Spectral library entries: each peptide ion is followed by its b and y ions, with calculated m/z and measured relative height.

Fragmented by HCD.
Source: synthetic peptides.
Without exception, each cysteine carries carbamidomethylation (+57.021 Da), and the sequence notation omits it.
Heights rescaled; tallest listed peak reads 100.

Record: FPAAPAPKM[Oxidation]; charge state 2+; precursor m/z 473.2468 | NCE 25
166.053 / 14 [y1]
245.128 / 21 [b2]
280.149 / 9 [y5++]
294.148 / 2 [y2]
315.668 / 2 [y6++]
316.166 / 21 [b3]
387.203 / 37 [b4]
391.201 / 31 [y3]
399.713 / 100 [y8++]
462.238 / 3 [y4]
555.293 / 6 [b6]
559.291 / 66 [y5]
630.328 / 14 [y6]
701.365 / 25 [y7]
780.440 / 4 [b8]
798.418 / 5 [y8]

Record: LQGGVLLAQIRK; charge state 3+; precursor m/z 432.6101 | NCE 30
147.113 / 8 [y1]
242.150 / 18 [b2]
272.682 / 2 [y4++]
299.171 / 2 [b3]
303.214 / 7 [y2]
308.200 / 8 [y5++]
364.742 / 16 [y6++]
421.285 / 29 [y7++]
455.261 / 5 [b5]
470.819 / 4 [y8++]
499.329 / 5 [y9++]
527.840 / 39 [y10++]
544.357 / 32 [y4]
568.345 / 4 [b6]
591.870 / 9 [y11++]
615.394 / 100 [y5]
728.478 / 70 [y6]
841.562 / 35 [y7]
940.630 / 2 [y8]
997.652 / 3 [y9]
1054.673 / 1 [y10]

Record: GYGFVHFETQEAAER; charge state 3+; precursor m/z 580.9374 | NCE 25
175.119 / 2 [y1]
221.092 / 11 [b2]
278.114 / 4 [b3]
304.162 / 2 [y2]
375.199 / 6 [y3]
402.696 / 1 [y7++]
446.236 / 12 [y4]
519.738 / 1 [b9++]
575.278 / 20 [y5]
583.767 / 2 [b10++]
609.281 / 13 [y10++]
648.288 / 2 [b11++]
658.815 / 9 [y11++]
703.337 / 5 [y6]
732.349 / 6 [y12++]
760.860 / 100 [y13++]
804.385 / 4 [y7]
933.427 / 3 [y8]
937.420 / 3 [b8]
1038.468 / 2 [b9]
1080.496 / 5 [y9]

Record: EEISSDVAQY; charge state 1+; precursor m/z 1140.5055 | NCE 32
182.081 / 4 [y1]
259.092 / 100 [b2]
310.140 / 22 [y2]
372.177 / 42 [b3]
381.177 / 15 [y3]
459.209 / 21 [b4]
546.241 / 4 [b5]
661.268 / 45 [b6]
760.336 / 20 [b7]
831.373 / 11 [b8]
959.432 / 4 [b9]

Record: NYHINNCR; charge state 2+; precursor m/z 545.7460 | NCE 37
175.119 / 13 [y1]
335.150 / 4 [y2]
407.193 / 52 [y6++]
415.172 / 21 [b3]
449.193 / 9 [y3]
488.725 / 4 [y7++]
528.257 / 2 [b4]
563.235 / 79 [y4]
676.320 / 100 [y5]
813.378 / 48 [y6]

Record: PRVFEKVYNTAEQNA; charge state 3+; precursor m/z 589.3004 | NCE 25
204.098 / 23 [y2]
254.161 / 3 [b2]
315.174 / 2 [b5++]
332.156 / 3 [y3]
353.230 / 1 [b3]
379.221 / 1 [b6++]
428.756 / 5 [b7++]
500.298 / 2 [b4]
510.287 / 8 [b8++]
567.309 / 10 [b9++]
617.833 / 26 [b10++]
629.341 / 6 [b5]
653.351 / 76 [b11++]
717.872 / 100 [b12++]
757.436 / 2 [b6]
781.902 / 80 [b13++]
838.923 / 16 [b14++]
856.504 / 3 [b7]

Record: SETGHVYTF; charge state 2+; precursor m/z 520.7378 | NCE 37
166.086 / 100 [y1]
217.082 / 39 [b2]
267.134 / 36 [y2]
318.130 / 1 [b3]
375.151 / 1 [b4]
512.210 / 59 [b5]
611.278 / 45 [b6]
666.325 / 3 [y5]
723.346 / 2 [y6]
774.342 / 14 [b7]
824.394 / 4 [y7]
875.389 / 3 [b8]

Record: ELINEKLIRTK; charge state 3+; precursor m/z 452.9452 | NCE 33
147.113 / 7 [y1]
243.134 / 7 [b2]
248.160 / 9 [y2]
259.176 / 2 [y4++]
315.719 / 7 [y5++]
379.766 / 28 [y6++]
404.262 / 31 [y3]
444.287 / 23 [y7++]
501.309 / 100 [y8++]
517.346 / 52 [y4]
557.851 / 52 [y9++]
605.861 / 3 [b10++]
614.393 / 6 [y10++]
630.430 / 66 [y5]
758.525 / 26 [y6]
887.567 / 12 [y7]
1001.610 / 6 [y8]

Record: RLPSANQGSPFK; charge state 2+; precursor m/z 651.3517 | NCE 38
147.113 / 50 [y1]
270.192 / 29 [b2]
294.181 / 64 [y2]
320.182 / 16 [b6++]
367.245 / 2 [b3]
384.212 / 12 [b7++]
391.234 / 80 [y3]
412.722 / 24 [b8++]
454.277 / 18 [b4]
456.238 / 4 [b9++]
478.266 / 14 [y4]
504.765 / 1 [b10++]
516.759 / 2 [y10++]
525.314 / 32 [b5]
535.287 / 7 [y5]
639.357 / 48 [b6]
663.346 / 2 [y6]
767.416 / 20 [b7]
777.389 / 3 [y7]
824.437 / 37 [b8]
848.426 / 5 [y8]
911.469 / 100 [b9]
935.458 / 4 [y9]
1008.522 / 3 [b10]
1032.511 / 10 [y10]
1145.595 / 2 [y11]
1155.591 / 12 [b11]

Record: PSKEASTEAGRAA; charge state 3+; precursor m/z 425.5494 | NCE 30
157.097 / 4 [b3++]
161.092 / 4 [y2]
185.092 / 5 [b2]
223.130 / 4 [y5++]
257.137 / 3 [b5++]
300.653 / 4 [b6++]
313.187 / 5 [b3]
317.193 / 2 [y3]
338.175 / 2 [y7++]
351.177 / 3 [b7++]
374.215 / 45 [y4]
415.698 / 4 [b8++]
442.230 / 6 [b4]
445.252 / 100 [y5]
451.217 / 1 [b9++]
513.267 / 7 [b5]
545.778 / 3 [y11++]
574.294 / 49 [y6]
589.294 / 10 [y12++]
600.299 / 4 [b6]
675.342 / 14 [y7]
701.346 / 3 [b7]
762.374 / 5 [y8]
830.389 / 1 [b8]
833.411 / 4 [y9]
962.454 / 5 [y10]

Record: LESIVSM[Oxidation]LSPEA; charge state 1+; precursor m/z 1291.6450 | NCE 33
243.134 / 24 [b2]
316.150 / 100 [y3]
330.166 / 47 [b3]
403.182 / 32 [y4]
443.250 / 38 [b4]
542.318 / 18 [b5]
629.350 / 45 [b6]
663.302 / 15 [y6]
776.386 / 24 [b7]
889.470 / 12 [b8]
976.502 / 12 [b9]